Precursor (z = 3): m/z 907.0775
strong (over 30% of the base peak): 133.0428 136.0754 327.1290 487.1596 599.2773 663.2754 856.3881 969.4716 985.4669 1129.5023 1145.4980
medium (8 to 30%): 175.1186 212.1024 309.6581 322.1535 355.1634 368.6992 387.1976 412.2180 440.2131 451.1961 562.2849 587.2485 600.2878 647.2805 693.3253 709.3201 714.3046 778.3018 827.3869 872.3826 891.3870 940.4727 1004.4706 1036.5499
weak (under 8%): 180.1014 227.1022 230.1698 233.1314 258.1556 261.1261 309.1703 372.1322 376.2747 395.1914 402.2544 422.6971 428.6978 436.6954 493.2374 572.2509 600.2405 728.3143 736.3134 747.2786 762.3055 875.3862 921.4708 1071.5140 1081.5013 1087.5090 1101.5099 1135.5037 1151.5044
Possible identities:
#1 [TMT6plex]-TAC[Carbamidomethyl]M[Oxidation]YIC[Carbamidomethyl]PNDLMILDPDEM[Oxidation]R - fairly high, 90%
#2 [TMT6plex]-TAC[Carbamidomethyl]MYIC[Carbamidomethyl]PNDLM[Oxidation]ILDPDEM[Oxidation]R - very low, 10%
Mods: a TMT 6/10/11-plex tag on the N-terminus, carbamidomethylation on C3, oxidation on M4, carbamidomethylation on C7 and oxidation on M19
Elemental formula: C110[13C]4H184N27[15N]O38S5
Theoretical neutral mass: 2718.2034 Da
Intensity explained: 66%
Cleavages seen: 14 of 19
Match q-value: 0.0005
Species: Oceanidesulfovibrio marinus
Measured neutral mass: 2718.211 Da
Stretches of unproven order: T1-A2, P8-L11, P16-D17
Identified fragments (best match):
133.0428  immonium C(cam)
136.0754  immonium Y
175.1186  y1+
230.1698  tag ion
258.1556  y2-CH4SO+
322.1535  y2+
327.1290  int(PND)
372.1322  int(C[Carbamidomethyl]PN)
387.1976  y3-CH4SO+
402.2544  b2+
440.2131  int(PNDL)
451.1961  y3+
487.1596  int(C[Carbamidomethyl]PND)
562.2849  b3+
599.2773  y5-CH4SO+
663.2754  y5+
709.3201  b4+
714.3046  y6-CH4SO+
778.3018  y6+
827.3869  y7-CH4SO+
872.3826  b5+
891.3870  y7+
921.4708  b6-CH4SO+
940.4727  y8-CH4SO+
985.4669  b6+
1004.4706  y8+
1071.5140  y9-CH4SO+
1081.5013  b7-CH4SO+
1135.5037  y9+
1145.4980  b7+

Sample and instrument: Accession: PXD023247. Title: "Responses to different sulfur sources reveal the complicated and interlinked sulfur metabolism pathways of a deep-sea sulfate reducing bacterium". Sample from Oceanidesulfovibrio marinus. Sample details: run type: fraction series; strain: CS1; material: cells. The protein sample was treated with trypsin for digestion. Fragmentation: HCD; instrument: Q Exactive Plus.